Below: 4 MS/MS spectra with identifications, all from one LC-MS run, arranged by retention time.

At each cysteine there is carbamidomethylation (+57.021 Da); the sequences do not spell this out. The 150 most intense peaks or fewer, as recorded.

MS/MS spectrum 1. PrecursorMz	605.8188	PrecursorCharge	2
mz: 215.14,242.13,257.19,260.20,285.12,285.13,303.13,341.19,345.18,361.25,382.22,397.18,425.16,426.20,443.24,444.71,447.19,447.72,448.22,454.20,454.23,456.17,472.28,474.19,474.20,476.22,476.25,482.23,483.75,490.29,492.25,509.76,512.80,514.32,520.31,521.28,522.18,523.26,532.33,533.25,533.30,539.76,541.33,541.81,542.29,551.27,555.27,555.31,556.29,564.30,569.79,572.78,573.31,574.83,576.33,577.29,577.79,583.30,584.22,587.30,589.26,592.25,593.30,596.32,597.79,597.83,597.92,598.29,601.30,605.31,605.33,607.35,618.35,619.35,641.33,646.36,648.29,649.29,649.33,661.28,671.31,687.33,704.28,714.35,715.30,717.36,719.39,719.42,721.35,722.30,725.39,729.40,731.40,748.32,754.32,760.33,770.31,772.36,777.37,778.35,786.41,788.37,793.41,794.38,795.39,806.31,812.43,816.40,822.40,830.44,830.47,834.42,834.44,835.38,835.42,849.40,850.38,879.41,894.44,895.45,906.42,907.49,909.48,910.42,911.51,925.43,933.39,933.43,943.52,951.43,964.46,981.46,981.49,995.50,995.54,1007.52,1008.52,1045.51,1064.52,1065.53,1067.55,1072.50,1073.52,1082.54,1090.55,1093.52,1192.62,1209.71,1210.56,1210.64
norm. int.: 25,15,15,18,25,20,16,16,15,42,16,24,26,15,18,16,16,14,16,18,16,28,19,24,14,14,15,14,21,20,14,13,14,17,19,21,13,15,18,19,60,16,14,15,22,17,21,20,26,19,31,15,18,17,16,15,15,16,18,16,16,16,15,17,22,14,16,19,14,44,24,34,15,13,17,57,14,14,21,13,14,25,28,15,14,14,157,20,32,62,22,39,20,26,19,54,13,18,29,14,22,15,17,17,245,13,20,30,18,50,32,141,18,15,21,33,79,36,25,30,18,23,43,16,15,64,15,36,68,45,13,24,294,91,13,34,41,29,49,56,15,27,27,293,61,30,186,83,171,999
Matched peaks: 260.20 is y_2 +LK | 361.25 is y_3 +T | 490.29 is y_4 +E | 618.35 is y_5 +Q | 719.39 is y_6 +T | 834.42 is y_7 +D | 981.49 is y_8 +F | 1082.54 is y_9 +T | 492.25 is b_4 | 593.30 is b_5 +T | 721.35 is b_6 +Q | 850.38 is b_7 +E | 951.43 is b_8 +T | 476.22 is b_8++ | 1064.52 is b_9 +L | 472.28 is y_4-H2O | 816.40 is y_7-H2O | 964.46 is y_8-NH3 | 1065.53 is y_9-NH3 | 933.43 is b_8-H2O | 822.40 is a_7 | 1210.64 is parent | 474.19 is internal DTQE | 835.42 is y_7 M+1
Putative peptide: KTFDTQETLK
Confidence: near certain, 99%

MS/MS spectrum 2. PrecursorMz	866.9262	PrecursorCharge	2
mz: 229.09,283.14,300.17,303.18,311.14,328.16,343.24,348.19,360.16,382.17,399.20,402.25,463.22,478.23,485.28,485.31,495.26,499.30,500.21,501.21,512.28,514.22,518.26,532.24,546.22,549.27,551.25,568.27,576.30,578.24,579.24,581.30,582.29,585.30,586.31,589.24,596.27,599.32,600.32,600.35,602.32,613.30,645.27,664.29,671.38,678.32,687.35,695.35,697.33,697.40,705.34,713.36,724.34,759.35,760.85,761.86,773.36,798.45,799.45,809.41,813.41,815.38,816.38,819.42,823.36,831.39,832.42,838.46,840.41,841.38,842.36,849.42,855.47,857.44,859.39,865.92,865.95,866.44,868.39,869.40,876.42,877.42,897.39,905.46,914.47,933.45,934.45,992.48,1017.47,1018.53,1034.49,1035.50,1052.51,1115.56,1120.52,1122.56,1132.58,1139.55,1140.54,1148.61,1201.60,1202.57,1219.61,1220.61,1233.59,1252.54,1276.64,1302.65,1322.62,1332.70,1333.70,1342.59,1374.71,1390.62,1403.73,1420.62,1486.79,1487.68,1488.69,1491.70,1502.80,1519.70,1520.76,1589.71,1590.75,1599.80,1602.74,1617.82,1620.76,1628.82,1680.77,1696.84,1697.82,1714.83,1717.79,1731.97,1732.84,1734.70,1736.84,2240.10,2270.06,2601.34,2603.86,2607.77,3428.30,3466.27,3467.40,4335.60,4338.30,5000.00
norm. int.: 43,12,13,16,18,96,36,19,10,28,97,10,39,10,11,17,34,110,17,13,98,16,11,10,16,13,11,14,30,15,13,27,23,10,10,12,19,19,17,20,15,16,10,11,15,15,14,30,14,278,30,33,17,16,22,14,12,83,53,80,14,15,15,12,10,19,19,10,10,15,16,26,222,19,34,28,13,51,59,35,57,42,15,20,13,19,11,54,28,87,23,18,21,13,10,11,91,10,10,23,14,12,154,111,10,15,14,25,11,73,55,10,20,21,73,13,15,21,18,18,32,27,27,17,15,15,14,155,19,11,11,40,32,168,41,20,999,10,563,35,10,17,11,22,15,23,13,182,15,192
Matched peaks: 348.19 is y_3 +SNK | 463.22 is y_4 +D | 576.30 is y_5 +L | 705.34 is y_6 +E | 905.46 is y_8 +SI | 992.48 is y_9 +S | 1219.61 is y_11 +VQ | 1276.64 is y_12 +G | 514.22 is b_5 | 613.30 is b_6 +V | 1201.60 is y_11-H2O | 1202.57 is y_11-NH3 | 1487.68 is y_14-H2O | 1602.74 is y_15-NH3 | 596.27 is b_6-NH3 | 724.34 is b_7-NH3 | 897.39 is b_9-H2O | 1139.55 is b_11-H2O | 585.30 is a_6 | 1732.84 is parent | 1220.61 is y_11 M+1 | 1488.69 is y_14-H2O M+1
Putative peptide: LNDNGVQSSIELDSNK
Confidence: very likely, 90%

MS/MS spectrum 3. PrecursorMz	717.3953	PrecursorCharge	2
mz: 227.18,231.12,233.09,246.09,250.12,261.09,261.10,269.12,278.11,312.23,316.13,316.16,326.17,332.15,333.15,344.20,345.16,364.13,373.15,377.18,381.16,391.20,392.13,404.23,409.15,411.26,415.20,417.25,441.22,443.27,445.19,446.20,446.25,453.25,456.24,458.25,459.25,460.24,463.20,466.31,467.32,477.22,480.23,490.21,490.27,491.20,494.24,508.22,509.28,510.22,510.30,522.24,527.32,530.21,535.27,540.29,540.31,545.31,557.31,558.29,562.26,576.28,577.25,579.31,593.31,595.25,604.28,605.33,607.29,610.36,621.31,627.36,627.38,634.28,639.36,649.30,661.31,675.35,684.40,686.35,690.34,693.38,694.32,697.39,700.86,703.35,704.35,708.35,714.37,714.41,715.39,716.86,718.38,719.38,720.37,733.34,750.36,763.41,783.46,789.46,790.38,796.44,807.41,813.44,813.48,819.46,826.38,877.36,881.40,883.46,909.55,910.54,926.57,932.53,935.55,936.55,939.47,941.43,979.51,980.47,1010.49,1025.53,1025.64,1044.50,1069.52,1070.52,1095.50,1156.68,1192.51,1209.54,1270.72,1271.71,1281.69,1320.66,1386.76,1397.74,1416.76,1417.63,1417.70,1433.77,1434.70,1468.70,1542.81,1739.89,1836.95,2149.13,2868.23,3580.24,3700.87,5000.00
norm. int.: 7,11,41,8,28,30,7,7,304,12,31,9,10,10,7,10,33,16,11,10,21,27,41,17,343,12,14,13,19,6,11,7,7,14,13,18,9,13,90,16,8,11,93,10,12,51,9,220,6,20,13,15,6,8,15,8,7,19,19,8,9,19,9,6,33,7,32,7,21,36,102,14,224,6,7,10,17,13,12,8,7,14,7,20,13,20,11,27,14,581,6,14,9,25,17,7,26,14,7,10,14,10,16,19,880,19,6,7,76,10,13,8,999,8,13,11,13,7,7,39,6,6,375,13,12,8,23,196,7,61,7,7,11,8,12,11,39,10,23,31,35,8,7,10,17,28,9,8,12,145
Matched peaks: 417.25 is y_3 +LER | 627.38 is y_5 +PI | 714.41 is y_6 +S | 813.48 is y_7 +V | 926.57 is y_8 +I | 1025.64 is y_9 +V | 1156.68 is y_10 +M | 1270.72 is y_11 +N | 278.11 is b_2 +YN | 409.15 is b_3 +M | 508.22 is b_4 +V | 621.31 is b_5 +I | 807.41 is b_7 +VS | 610.36 is y_5-NH3 | 697.39 is y_6-NH3 | 909.55 is y_8-NH3 | 627.36 is y_11-NH3++ | 261.09 is b_2-NH3 | 392.13 is b_3-NH3 | 490.21 is b_4-H2O | 491.20 is b_4-NH3 | 604.28 is b_5-NH3 | 703.35 is b_6-NH3 | 790.38 is b_7-NH3 | 250.12 is a_2 | 381.16 is a_3 | 480.23 is a_4 | 593.31 is a_5 | 227.18 is internal IL | 231.12 is internal MV | 246.09 is internal NM | 312.23 is internal VIV | 344.20 is internal MVI | 345.16 is internal NMV | 411.26 is internal SPIL | 443.27 is internal MVIV | 458.25 is internal NMVI | 459.25 is internal NMVI M+1 | 704.35 is b_6-NH3 M+1 | 910.54 is y_8-NH3 M+1 | 1271.71 is y_11 M+1
Putative peptide: YNMVIVSPILER
Confidence: near certain, 99%

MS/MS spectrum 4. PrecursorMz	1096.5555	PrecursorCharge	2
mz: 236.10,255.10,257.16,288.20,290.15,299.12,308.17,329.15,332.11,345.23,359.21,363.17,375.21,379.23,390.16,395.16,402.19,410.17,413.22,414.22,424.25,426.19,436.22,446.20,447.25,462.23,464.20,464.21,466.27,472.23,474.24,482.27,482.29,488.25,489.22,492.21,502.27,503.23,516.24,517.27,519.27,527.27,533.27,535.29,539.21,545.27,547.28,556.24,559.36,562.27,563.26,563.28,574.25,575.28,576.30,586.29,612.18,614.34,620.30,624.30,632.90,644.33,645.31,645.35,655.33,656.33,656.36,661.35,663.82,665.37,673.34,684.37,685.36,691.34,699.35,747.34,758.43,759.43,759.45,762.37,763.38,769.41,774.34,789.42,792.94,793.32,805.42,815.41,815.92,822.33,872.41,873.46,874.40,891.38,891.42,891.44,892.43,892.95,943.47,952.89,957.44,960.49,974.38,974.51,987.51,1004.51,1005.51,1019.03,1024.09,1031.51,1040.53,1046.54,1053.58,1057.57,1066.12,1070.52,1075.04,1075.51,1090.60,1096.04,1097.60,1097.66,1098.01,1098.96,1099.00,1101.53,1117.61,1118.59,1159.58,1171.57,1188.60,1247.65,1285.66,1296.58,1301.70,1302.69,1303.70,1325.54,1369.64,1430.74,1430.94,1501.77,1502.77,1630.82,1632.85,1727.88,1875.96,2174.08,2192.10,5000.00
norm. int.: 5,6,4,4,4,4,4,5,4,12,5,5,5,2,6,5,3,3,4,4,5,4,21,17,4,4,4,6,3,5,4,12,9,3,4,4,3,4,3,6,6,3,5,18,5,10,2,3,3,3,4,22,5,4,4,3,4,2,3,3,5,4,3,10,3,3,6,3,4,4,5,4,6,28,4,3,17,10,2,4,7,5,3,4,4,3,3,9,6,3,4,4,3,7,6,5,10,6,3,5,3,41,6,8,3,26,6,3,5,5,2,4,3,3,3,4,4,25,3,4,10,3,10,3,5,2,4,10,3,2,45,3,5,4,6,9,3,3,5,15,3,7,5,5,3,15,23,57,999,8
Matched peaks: 288.20 is y_2 +IR | 345.23 is y_3 +G | 482.27 is y_4 +H | 645.35 is y_5 +Y | 758.43 is y_6 +L | 873.46 is y_7 +D | 960.49 is y_8 +S | 1075.51 is y_9 +D | 1188.60 is y_10 +I | 1301.70 is y_11 +I | 1430.74 is y_12 +E | 1501.77 is y_13 +A | 815.41 is y_14++ +Q | 1875.96 is y_16 +FV | 464.21 is b_5 | 563.28 is b_6 +V | 691.34 is b_7 +Q | 762.37 is b_8 +A | 891.42 is b_9 +E | 1004.51 is b_10 +I | 1117.61 is b_11 +I | 943.47 is y_8-NH3 | 1171.57 is y_10-NH3 | 586.29 is y_10-NH3++ | 446.20 is b_5-H2O | 545.27 is b_6-H2O | 673.34 is b_7-H2O | 874.40 is b_9-NH3 | 436.22 is a_5 | 535.29 is a_6 | 2192.10 is parent | 308.17 is internal HGI | 375.21 is internal FVQ | 759.43 is y_6 M+1 | 1005.51 is b_10 M+1 | 1502.77 is y_13 M+1
Putative peptide: TGSAFVQAEIIDSDLYHGIR
Confidence: near certain, 99%

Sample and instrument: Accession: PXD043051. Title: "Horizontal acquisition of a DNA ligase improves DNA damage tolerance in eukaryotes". This sample is of Adineta vaga origin. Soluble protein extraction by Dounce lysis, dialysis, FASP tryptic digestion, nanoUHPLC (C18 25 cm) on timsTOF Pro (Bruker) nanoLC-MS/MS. The proteins were cleaved with trypsin. The data come from timsTOF Pro.